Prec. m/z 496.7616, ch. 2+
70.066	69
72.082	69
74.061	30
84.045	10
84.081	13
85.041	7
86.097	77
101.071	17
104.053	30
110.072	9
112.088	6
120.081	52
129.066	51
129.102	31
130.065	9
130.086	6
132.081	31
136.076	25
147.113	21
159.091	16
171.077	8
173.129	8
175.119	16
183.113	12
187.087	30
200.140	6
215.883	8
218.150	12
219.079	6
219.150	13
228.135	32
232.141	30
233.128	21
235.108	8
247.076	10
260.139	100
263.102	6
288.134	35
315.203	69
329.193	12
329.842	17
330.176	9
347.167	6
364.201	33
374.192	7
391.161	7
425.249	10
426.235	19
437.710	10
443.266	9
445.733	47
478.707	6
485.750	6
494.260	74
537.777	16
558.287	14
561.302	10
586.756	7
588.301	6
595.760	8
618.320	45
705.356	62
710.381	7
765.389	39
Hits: {"GAVFGTIDGR": "99%"}
PTMs: none
Calculated monoisotopic mass: 991.5087 Da
Error: -0.0 ppm
Matched intensity: 33%
Bond coverage: 7 of 9
From protein: thioredoxin-dependent peroxiredoxin (Esi_0254_0022, D8LJF6)
Location: 104-113
Organism: Ectocarpus siliculosus
Matched peaks:
72.08	imm. V
74.06	imm. T
86.10	imm. L/I
101.07	a2
112.09	imm. R-17
120.08	imm. F
129.07	b2
175.12	y1
200.14	a3
228.14	b3
232.14	y2
347.17	y3
374.19	y7-18^2
561.30	y5
618.32	y6
765.39	y7

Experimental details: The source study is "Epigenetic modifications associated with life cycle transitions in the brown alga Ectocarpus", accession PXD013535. Organism: Ectocarpus siliculosus. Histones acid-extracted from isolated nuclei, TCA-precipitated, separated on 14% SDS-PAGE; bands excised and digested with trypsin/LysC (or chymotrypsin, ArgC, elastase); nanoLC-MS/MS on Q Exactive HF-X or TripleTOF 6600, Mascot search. Conditions of this sample: strain: Ec32; material: histones from isolated nuclei; extract: acid-extracted histones, SDS-PAGE gel band, protease digest. Digestion was done with trypsin. For these measurements the instrument was Q Exactive HF-X and fragmentation was done by HCD.